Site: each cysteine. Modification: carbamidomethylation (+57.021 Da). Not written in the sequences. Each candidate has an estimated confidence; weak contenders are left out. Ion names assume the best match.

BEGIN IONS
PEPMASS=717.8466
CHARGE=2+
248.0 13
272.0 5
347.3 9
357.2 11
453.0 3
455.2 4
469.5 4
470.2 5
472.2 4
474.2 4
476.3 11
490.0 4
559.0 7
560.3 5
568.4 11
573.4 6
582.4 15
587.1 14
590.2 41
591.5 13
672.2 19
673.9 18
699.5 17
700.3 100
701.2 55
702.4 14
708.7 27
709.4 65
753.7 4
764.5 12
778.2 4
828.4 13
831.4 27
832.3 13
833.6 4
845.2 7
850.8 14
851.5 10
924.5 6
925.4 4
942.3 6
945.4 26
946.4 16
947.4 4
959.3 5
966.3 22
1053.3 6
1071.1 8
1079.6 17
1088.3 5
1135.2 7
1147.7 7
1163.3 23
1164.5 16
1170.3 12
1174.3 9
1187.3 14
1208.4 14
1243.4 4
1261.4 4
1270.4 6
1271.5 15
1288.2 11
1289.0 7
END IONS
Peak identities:
y2 +TK	248.0
y4 +EV	476.3
y5 +N	590.2
y7 +LQ	831.4
y8 +N	945.4
y9²⁺ +W(+31.99)	582.4
b3 +DGV	272.0
b4 +W(+31.99)	490.0
b7 +NLQ	845.2
b8 +N	959.3
b9 +E	1088.3
b10 +V	1187.3
b4-H2O	472.2
b5-NH3	587.1
b8-NH3	942.3
b10-NH3	1170.3
b11-H2O	1270.4
b11-NH3	1271.5
b6-NH3 or y6-H2O	700.3
prec-H2O²⁺	708.7
y7 M+1	832.3
y8 M+1	946.4
Shortlist:
1. DGVW(+31.99)NLQNEVTK: 0.90
Mods: dioxidation on W4 | Precursor mass error: -0.0 ppm | Intensity explained: 44% | Bonds covered: 7 of 11 | From protein: Pre-mRNA-processing-splicing factor 8 (PRPF8, Q6P2Q9) | Precursor neutral mass: 1433.679 Da | Residues whose order the peaks leave open: D1-V3, L6-Q7, T11-K12

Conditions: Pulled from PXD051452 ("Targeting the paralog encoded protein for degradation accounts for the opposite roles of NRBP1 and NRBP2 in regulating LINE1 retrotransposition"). The analysed material came from Homo sapiens. Conditions of this sample: strain: MCF-7; material: cells; extract: immunoprecipitate, in-gel trypsin digest. Proteins were subjected to digestion with trypsin. The fragment scans are low resolution (about ±0.5 m/z).